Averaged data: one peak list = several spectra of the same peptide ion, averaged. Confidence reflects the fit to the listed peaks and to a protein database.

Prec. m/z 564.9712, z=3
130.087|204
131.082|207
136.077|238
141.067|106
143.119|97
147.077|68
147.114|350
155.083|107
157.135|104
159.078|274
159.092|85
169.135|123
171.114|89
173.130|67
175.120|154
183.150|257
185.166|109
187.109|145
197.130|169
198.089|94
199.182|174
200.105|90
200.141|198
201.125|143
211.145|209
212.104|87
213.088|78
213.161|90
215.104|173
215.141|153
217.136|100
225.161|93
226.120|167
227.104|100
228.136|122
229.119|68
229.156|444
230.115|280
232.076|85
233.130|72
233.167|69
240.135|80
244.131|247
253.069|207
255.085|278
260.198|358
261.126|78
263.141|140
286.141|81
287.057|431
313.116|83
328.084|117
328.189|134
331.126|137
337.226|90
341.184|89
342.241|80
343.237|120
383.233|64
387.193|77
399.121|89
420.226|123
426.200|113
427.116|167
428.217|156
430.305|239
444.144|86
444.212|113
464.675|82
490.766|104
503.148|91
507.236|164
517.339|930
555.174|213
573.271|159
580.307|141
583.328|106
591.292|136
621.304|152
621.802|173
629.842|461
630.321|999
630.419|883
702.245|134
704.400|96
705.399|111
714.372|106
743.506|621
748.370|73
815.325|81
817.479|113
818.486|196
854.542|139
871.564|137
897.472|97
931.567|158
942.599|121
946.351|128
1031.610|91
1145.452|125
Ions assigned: y1 +K at 147.11, y2 +L at 260.20, y4 +GL at 430.31, y5 +S at 517.34, y6 +I at 630.42, y7 +L at 743.51, y8 +Q at 871.56, y9 +A at 942.60, b2 +GT at 159.08, b4 +GD at 331.13, b5 +L at 444.21, y1-NH3 at 130.09, y8-NH3 at 854.54, b2-H2O at 141.07, b3-H2O at 198.09, b4-H2O at 313.12, b5-H2O at 426.20, b6-H2O at 573.27, a2 at 131.08, internal-GDL at 286.14, internal-TGDL at 387.19
Interpretation: GTGDLFC(cam)AQLISGLLK (99%)
Modified residues: carbamidomethylation on C7
Chemical formula: C75H125N19O23S
Bonds covered: 11 of 15
From protein: Pyridoxine/pyridoxal/pyridoxamine kinase (pdxK, P40191)
Protein positions: 230-245
Protein's organism: Escherichia coli

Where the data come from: The sample comes from Escherichia coli. Spectra were acquired by HCD fragmentation.